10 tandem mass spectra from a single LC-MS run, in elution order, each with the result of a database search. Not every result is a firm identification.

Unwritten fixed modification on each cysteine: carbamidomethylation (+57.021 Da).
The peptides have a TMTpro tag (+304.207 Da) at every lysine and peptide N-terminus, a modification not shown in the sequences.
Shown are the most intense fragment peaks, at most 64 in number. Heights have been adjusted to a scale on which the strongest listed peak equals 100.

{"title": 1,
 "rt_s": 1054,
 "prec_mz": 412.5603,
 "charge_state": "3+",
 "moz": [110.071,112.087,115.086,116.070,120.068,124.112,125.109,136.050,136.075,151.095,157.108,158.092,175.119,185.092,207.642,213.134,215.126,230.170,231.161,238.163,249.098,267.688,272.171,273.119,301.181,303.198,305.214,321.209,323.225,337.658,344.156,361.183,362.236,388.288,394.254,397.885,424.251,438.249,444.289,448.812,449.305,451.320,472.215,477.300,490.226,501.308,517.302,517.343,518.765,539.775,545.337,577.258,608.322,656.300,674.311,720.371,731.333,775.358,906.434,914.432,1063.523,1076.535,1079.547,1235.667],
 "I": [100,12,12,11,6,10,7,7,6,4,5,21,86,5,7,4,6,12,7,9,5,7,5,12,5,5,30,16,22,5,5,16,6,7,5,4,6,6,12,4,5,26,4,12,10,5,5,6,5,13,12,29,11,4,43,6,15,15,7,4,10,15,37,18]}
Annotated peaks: {"imm. R-NH3": 112.09, "y1-H2O": 157.11, "y1-NH3": 158.09, "y1": 175.12, "b1++": 231.16, "y2-NH3": 273.12, "tag ion": 305.21, "b3-H2O++": 321.21, "y6++": 337.66, "y3-NH3": 344.16, "y3": 361.18, "b5++": 438.25, "y4-H2O": 472.22, "y4": 490.23, "b2-NH3": 545.34, "y5": 577.26, "y6-H2O": 656.30, "y6": 674.31, "y7": 775.36, "p": 1235.67}
Sequences that fit: {"RTPSEADR": "99%"}
Elemental formula: C44[13C]7H87N15[15N]2O18
Theoretical neutral mass: 1234.6591 Da

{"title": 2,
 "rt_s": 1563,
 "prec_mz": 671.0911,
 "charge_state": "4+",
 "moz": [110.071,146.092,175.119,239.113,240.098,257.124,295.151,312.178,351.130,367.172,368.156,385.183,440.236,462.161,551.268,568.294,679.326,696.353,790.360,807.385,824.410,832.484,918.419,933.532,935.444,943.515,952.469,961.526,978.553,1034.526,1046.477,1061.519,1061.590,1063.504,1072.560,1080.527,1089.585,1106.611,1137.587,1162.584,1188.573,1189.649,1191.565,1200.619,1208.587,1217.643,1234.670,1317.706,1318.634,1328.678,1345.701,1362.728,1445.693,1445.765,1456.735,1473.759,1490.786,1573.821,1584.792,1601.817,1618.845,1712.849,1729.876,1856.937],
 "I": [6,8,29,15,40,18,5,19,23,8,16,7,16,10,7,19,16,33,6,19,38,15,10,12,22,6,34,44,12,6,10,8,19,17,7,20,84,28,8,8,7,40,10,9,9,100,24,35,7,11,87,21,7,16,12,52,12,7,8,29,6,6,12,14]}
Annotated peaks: {"imm. H": 110.07, "y1": 175.12, "int(QQ)": 257.12, "y2-NH3": 295.15, "y2": 312.18, "int(QQQ)": 385.18, "y3": 440.24, "y4-NH3": 551.27, "y4": 568.29, "y5-NH3": 679.33, "y5": 696.35, "y6-NH3": 807.39, "y6": 824.41, "b4": 832.48, "a5": 933.53, "y7-NH3": 935.44, "b5-H2O": 943.52, "y7": 952.47, "b5": 961.53, "a6": 1061.59, "y8-NH3": 1063.50, "b6-NH3": 1072.56, "y8": 1080.53, "b6": 1089.59, "a7": 1189.65, "y9-NH3": 1191.57, "b7-NH3": 1200.62, "y9": 1208.59, "b7": 1217.64, "a8": 1317.71, "b8-NH3": 1328.68, "b8": 1345.70, "a9": 1445.77, "b9-NH3": 1456.74, "b9": 1473.76, "a10": 1573.82, "b10-NH3": 1584.79, "b10": 1601.82, "b11-NH3": 1712.85, "b11": 1729.88}
Sequences that fit: {"LREEEQQQQQQQQQQQHR": "99%"}
Elemental formula: C102[13C]7H178N38[15N]2O39
Theoretical neutral mass: 2680.3350 Da

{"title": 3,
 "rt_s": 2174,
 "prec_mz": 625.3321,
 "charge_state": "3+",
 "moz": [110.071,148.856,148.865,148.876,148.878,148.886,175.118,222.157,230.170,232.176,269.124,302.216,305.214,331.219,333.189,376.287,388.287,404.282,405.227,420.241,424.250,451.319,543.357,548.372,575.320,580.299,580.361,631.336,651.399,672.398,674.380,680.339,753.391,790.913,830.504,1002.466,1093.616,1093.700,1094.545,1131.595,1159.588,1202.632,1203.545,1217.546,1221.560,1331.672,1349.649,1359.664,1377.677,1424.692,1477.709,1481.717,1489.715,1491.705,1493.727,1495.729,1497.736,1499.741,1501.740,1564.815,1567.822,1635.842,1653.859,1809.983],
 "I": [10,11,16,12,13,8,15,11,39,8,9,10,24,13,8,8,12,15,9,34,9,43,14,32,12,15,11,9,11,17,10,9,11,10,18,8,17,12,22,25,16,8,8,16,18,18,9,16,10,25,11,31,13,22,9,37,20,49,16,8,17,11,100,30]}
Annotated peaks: {"tag ion": 305.21, "a1": 376.29, "b1": 404.28, "y1": 451.32, "b2-NH3": 543.36, "y2": 580.36, "y3": 651.40, "b3-NH3": 672.40, "b6": 1094.55, "b7-CH4SO": 1159.59, "b9-CH4SO": 1359.66}
Sequences that fit: {"VREM(+15.99)EEEAEK": "90%"}
Elemental formula: C66[13C]14H134N16[15N]4O28S
Theoretical neutral mass: 1872.9748 Da

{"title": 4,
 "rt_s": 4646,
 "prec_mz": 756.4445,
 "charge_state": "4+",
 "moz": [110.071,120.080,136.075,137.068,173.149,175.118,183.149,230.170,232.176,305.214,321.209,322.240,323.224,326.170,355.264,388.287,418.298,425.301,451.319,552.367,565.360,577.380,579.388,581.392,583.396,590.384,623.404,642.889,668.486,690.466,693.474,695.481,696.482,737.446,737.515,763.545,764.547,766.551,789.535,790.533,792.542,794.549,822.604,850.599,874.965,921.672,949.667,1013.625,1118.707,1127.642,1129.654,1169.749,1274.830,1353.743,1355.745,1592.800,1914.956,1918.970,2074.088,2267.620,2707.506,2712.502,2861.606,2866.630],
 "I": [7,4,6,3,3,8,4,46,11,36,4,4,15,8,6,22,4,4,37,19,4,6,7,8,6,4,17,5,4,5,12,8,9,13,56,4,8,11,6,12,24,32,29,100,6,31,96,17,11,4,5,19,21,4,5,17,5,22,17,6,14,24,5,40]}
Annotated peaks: {"imm. Y": 136.08, "tag ion": 305.21, "int(PLD)": 326.17, "y1": 451.32, "y2": 552.37, "y3": 623.40, "y6++": 642.89, "y4": 737.45, "b1": 737.52, "a2": 822.60, "b2": 850.60, "y10++": 874.97, "a3": 921.67, "b3": 949.67, "y5": 1169.75, "b6": 1274.83, "y13": 2074.09}
Sequences that fit: {"KLVPLDYGEDDKNATK": "99%"}
Elemental formula: C111[13C]28H228N24[15N]8O40
Theoretical neutral mass: 3021.7493 Da

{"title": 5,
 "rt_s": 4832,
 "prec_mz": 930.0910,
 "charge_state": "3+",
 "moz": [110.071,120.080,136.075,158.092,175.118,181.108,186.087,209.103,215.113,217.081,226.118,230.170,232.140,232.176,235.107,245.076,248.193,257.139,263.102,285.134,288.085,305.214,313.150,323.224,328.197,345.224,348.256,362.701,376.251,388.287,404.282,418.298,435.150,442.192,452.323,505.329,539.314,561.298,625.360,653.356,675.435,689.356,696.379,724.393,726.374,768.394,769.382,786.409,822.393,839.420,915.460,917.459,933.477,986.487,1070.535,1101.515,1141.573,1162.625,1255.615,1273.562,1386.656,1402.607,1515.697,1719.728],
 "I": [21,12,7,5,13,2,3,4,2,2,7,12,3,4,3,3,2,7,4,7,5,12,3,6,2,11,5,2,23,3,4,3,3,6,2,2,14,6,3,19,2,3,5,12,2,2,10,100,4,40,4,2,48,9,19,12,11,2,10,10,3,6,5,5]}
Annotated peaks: {"imm. H": 110.07, "imm. F": 120.08, "imm. Y": 136.08, "y1-NH3": 158.09, "y1": 175.12, "int(AH-CO)": 181.11, "int(NA)": 186.09, "int(AH)": 209.10, "y2-NH3": 215.11, "int(SE)": 217.08, "int(PQ)": 226.12, "y2": 232.14, "int(DF-CO)": 235.11, "int(DE)": 245.08, "int(HF-CO)": 257.14, "int(DF)": 263.10, "int(HF)": 285.13, "int(DGD)": 288.09, "tag ion": 305.21, "int(PQS)": 313.15, "y3-NH3": 328.20, "y3": 345.22, "a1": 348.26, "b1": 376.25, "int(DFDG)": 435.15, "int(PQSE)": 442.19, "b2": 539.31, "y5": 561.30, "a3": 625.36, "b3": 653.36, "y6": 689.36, "b4": 724.39, "y7-H2O": 768.39, "y7-NH3": 769.38, "y7": 786.41, "b5-NH3": 822.39, "b5": 839.42, "y8-H2O": 915.46, "y8": 933.48, "b6": 986.49, "y9": 1070.54, "b7": 1101.52, "y10": 1141.57, "y11": 1255.62, "b9": 1273.56, "y12": 1386.66, "b10": 1402.61, "y13": 1515.70}
Sequences that fit: {"AYNADFDGDEMNAHFPQSELGR": "99%"}
Elemental formula: C114[13C]7H175N31[15N]2O41S
Theoretical neutral mass: 2787.2519 Da

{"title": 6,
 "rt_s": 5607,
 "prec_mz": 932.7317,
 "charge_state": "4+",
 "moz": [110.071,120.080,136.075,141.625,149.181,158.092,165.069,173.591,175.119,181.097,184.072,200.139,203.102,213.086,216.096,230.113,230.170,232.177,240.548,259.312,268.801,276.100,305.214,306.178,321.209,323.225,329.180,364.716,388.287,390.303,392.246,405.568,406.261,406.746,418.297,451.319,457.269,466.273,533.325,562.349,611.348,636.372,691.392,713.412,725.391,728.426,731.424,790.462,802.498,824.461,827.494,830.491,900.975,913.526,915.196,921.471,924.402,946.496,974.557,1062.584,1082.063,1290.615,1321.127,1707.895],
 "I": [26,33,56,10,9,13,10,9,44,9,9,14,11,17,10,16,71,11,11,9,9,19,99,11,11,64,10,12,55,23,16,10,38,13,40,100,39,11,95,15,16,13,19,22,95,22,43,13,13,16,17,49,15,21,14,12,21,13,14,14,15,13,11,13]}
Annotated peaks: {"imm. Y": 136.08, "tag ion": 305.21, "y2++": 306.18, "a1": 390.30, "b1": 418.30, "y1": 451.32, "b2": 533.33, "y2": 611.35, "int(EEK)": 691.39, "b4-H2O": 713.41, "y4": 725.39, "b4": 731.42, "int(VEEK)": 790.46, "a5": 802.50, "y5": 824.46, "b5": 830.49, "b6-H2O": 913.53, "y6-H2O": 921.47, "b7": 1062.58, "y14++": 1082.06}
Sequences that fit: {"IDPTVTMM(+15.99)QVEEKPDVTYSDVGGCK": "80%", "IDPTVTM(+15.99)MQVEEKPDVTYSDVGGCK": "5%"}
The peaks do not settle the modification site.

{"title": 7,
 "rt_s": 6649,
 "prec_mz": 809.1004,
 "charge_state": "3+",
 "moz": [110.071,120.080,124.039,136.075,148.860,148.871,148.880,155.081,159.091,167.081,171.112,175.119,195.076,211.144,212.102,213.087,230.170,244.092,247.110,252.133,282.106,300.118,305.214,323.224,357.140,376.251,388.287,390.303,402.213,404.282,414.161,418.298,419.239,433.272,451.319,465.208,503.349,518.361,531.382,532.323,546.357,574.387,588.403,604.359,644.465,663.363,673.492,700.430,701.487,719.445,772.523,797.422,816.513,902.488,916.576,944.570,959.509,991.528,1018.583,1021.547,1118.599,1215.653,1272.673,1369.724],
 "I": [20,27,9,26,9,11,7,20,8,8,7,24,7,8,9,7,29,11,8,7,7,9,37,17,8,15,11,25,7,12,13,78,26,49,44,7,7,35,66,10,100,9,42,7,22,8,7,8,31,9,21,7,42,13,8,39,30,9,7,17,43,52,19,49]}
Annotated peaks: {"imm. F": 120.08, "y1": 175.12, "int(GPP)": 252.13, "tag ion": 305.21, "int(PGSD)": 357.14, "b1": 376.25, "y3-NH3": 402.21, "int(PGSDG)": 414.16, "y3": 419.24, "b2": 433.27, "a3": 518.36, "y4": 532.32, "b3": 546.36, "y5": 663.36, "b5": 700.43, "b7": 902.49, "b8": 959.51, "y9": 1021.55, "y10": 1118.60, "y11": 1215.65, "y12": 1272.67, "y13": 1369.72}
Sequences that fit: {"AGLPGSDGPPGPPGTSLMLPFR": "99%"}
Elemental formula: C103[13C]7H174N26[15N]2O31S
Theoretical neutral mass: 2424.2796 Da

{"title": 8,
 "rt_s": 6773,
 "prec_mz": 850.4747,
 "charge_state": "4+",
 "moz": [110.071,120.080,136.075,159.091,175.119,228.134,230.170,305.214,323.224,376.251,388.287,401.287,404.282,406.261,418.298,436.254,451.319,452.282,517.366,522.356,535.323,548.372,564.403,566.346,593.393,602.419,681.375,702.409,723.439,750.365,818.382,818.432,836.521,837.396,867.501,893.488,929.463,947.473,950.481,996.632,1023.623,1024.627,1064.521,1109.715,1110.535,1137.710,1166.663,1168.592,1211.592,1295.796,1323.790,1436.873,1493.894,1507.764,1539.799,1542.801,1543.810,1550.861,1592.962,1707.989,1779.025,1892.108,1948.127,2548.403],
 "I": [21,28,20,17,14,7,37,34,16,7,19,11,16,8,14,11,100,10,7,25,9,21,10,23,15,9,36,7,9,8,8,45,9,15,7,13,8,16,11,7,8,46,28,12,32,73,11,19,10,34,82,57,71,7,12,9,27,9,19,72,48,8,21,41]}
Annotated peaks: {"imm. H": 110.07, "imm. Y": 136.08, "imm. W": 159.09, "int(LN)": 228.13, "tag ion": 305.21, "y1": 451.32, "y2": 566.35, "y3": 681.38, "y4": 818.43, "y5-H2O": 929.46, "y5": 947.47, "a4": 996.63, "b4": 1024.63, "a5": 1109.72, "y6": 1110.54, "b5": 1137.71, "a6": 1295.80, "b6": 1323.79, "b7": 1436.87, "b8": 1493.89, "y10": 1507.76, "b9": 1592.96, "b10": 1707.99, "b11": 1779.03, "b12": 1892.11}
Sequences that fit: {"KGTELWLGVDALGLNIYEHDDK": "99%"}
Elemental formula: C136[13C]21H247N31[15N]6O45
Theoretical neutral mass: 3397.8703 Da

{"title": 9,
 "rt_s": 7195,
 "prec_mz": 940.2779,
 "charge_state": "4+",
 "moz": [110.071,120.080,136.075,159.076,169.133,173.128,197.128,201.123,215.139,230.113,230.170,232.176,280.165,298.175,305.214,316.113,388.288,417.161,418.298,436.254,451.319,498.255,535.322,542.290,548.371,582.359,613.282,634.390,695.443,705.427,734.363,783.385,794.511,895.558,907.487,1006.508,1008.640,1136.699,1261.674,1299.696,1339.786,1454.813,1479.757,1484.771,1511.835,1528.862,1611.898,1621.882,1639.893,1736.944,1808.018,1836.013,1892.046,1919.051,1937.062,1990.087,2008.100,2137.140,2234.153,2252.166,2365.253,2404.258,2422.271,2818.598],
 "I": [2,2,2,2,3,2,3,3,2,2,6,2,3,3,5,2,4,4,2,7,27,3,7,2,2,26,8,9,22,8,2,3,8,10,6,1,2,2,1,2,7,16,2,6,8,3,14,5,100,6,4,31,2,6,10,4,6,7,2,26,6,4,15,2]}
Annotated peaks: {"int(AS)": 159.08, "int(PV-CO)": 169.13, "int(VT-CO)": 173.13, "int(PV)": 197.13, "int(VT)": 201.12, "int(LT)": 215.14, "int(TGA)": 230.11, "int(PVT-H2O)": 280.17, "int(PVT)": 298.18, "tag ion": 305.21, "int(AED)": 316.11, "int(TAED)": 417.16, "b1": 436.25, "y1": 451.32, "int(PVTAE)": 498.26, "b2": 535.32, "y2": 582.36, "int(PVTAED)": 613.28, "b3": 634.39, "y3": 695.44, "b4": 705.43, "y4": 794.51, "y5": 895.56, "b6": 907.49, "y6": 1008.64, "y8": 1136.70, "b7": 1339.79, "b8": 1454.81, "b9": 1511.84, "a10": 1611.90, "b10-H2O": 1621.88, "b10": 1639.89, "b11": 1736.94, "a12": 1808.02, "b12": 1836.01, "b13-H2O": 1919.05, "b13": 1937.06, "b14-H2O": 1990.09, "b14": 2008.10, "b15": 2137.14, "b16-H2O": 2234.15, "b16": 2252.17, "b17": 2365.25, "b18-H2O": 2404.26, "b18": 2422.27}
Sequences that fit: {"MVVASDKDGQPVTAEDLGVTGALTVLMK": "99%"}
Elemental formula: C146[13C]21H284N34[15N]6O51S2
Theoretical neutral mass: 3757.0827 Da

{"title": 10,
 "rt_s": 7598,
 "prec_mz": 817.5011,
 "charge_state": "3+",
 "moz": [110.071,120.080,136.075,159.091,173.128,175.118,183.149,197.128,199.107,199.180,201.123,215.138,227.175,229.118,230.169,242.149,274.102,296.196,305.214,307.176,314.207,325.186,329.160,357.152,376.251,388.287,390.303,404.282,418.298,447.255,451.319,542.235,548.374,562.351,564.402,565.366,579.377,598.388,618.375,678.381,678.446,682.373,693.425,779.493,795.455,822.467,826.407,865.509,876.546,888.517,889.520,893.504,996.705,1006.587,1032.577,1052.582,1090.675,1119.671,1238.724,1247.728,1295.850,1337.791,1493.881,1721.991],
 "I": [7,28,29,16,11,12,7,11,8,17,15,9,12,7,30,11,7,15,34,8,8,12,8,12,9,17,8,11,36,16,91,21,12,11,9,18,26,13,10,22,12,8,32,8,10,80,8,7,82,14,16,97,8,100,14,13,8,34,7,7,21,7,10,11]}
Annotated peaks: {"imm. F": 120.08, "int(TV-CO)": 173.13, "int(IT-H2O)": 197.13, "int(PT)": 199.11, "int(LI-CO)": 199.18, "int(TV)": 201.12, "int(IT)": 215.14, "int(LI)": 227.18, "int(IQ)": 242.15, "tag ion": 305.21, "a1": 390.30, "b1": 418.30, "y1": 451.32, "y2-NH3": 562.35, "b2": 565.37, "y2": 579.38, "y3": 678.45, "b3": 693.43, "y4": 779.49, "b4": 822.47, "a5": 865.51, "y5": 876.55, "b5": 893.50, "b6": 1006.59, "y7": 1090.68, "b7": 1119.67, "b8": 1247.73}
Sequences that fit: {"IFQEALIQITLPTVQK": "99%"}
Elemental formula: C102[13C]14H194N22[15N]4O30
Theoretical neutral mass: 2449.4805 Da

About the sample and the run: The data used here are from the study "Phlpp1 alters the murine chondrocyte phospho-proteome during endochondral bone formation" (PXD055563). The sample material stems from Mus musculus. Sample conditions: material: chondrocytes; extract: total protein (unenriched); fraction: 01. Digestion enzyme: trypsin. Acquired on Orbitrap Fusion Lumos.